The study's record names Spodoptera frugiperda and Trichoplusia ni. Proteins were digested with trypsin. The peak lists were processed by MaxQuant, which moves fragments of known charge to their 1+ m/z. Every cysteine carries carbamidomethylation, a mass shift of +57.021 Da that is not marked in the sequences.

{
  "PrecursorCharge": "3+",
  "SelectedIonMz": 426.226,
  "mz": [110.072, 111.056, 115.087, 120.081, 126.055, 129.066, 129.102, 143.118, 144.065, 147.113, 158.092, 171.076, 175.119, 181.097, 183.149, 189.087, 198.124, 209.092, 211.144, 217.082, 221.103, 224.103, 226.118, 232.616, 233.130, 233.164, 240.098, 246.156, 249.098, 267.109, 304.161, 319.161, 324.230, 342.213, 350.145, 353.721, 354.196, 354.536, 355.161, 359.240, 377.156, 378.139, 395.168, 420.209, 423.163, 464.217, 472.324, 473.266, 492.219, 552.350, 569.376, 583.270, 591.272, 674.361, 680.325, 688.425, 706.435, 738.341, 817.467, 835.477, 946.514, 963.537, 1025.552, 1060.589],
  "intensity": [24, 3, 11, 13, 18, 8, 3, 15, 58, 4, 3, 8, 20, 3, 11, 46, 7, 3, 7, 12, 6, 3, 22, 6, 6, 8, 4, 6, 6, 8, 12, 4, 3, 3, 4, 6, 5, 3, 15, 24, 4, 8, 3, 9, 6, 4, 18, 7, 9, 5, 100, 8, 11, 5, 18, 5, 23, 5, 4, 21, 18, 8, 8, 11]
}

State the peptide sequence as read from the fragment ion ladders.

The precursor, m/z 426.226 with charge state 3+, has neutral mass 1275.656 Da.

y-ion ladder, read starting at the C-terminus, from H2O plus a proton (19.018):
y1 175.119: +156.101 = R
y2 246.156: +71.037 = A
y3 359.240: +113.084 = L/I
y4 472.324: +113.084 = L/I
y5 569.376: +97.052 = P
y6 706.435: +137.059 = H
y7 835.477: +129.042 = E
y8 963.537: +128.060 = Q
y9 1060.589: +97.052 = P
End of the y ladder to MH+: 216.07 = a gap that may be D + T, or E + S (this step gives no order)

So far the sequence reads [gap 216.07]PQEHPLLAR, with masses in place of the unread parts. Any L could be I.

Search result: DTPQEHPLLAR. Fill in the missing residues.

216.07 Da is DT, whose residues add up to 216.075.
The whole peptide comes to 1275.657 Da, against 1275.656 measured.

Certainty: confident
Peak identities:
  110.072 immonium H
  158.092 y1-NH3
  175.119 y1
  183.149 int(PL-CO)
  189.087 a2
  198.124 int(PQ-CO)
  211.144 int(PL)
  217.082 b2
  226.118 int(PQ)
  246.156 y2
  249.098 int(EH-H2O)
  267.109 int(EH)
  324.230 int(PLL)
  342.213 y3-NH3
  353.721 y6++
  355.161 int(PQE)
  359.240 y3
  377.156 int(QEH-H2O)
  395.168 int(QEH)
  472.324 y4
  473.266 y8-H2O++
  492.219 int(PQEH)
  552.350 y5-NH3
  569.376 y5
  706.435 y6
  817.467 y7-H2O
  835.477 y7
  946.514 y8-NH3
  963.537 y8
  1060.589 y9